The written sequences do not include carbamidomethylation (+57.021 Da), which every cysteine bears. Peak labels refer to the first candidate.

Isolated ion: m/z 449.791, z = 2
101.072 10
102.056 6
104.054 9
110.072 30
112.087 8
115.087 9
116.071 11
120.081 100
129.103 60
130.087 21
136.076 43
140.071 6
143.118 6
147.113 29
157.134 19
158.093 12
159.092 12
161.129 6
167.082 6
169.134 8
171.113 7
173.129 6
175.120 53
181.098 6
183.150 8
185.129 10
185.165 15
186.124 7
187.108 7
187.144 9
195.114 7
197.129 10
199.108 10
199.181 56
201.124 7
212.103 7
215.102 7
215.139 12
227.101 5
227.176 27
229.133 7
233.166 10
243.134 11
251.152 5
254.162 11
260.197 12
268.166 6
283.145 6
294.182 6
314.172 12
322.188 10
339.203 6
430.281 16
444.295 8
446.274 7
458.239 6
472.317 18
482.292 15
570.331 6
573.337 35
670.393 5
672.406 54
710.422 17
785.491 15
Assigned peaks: 112.087 [immonium R-NH3] | 158.093 [y1-NH3] | 175.120 [y1] | 199.181 [a2] | 227.176 [b2] | 229.133 [y2-NH3] | 314.172 [int VE[Methyl]A] | 430.281 [y4] | 573.337 [y5] | 672.406 [y6] | 785.491 [y7]
Top candidate: ILVE[Methyl]AIAR 90%
Molecular formula: C41H75N11O11
Monoisotopic mass: 897.5648 Da
Matched intensity: 30%
Cleavages seen: 5 of 7
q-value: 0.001
Protein match: Multifunctional protein pyr-3 (pyr-3, Q7S8A6)
Residues: 1482-1489
Stretches of unproven order: A5-A7

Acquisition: The sample is from Neurospora crassa. The sample: strain: FGSC 2489; genotype: wild type; medium: Vogel's salts, pre-grown on 2% sucrose; treatment: cellobiose; dose: 0.5%; time: 2 minute. Enzyme used for proteolysis: trypsin. These spectra were measured on Q Exactive.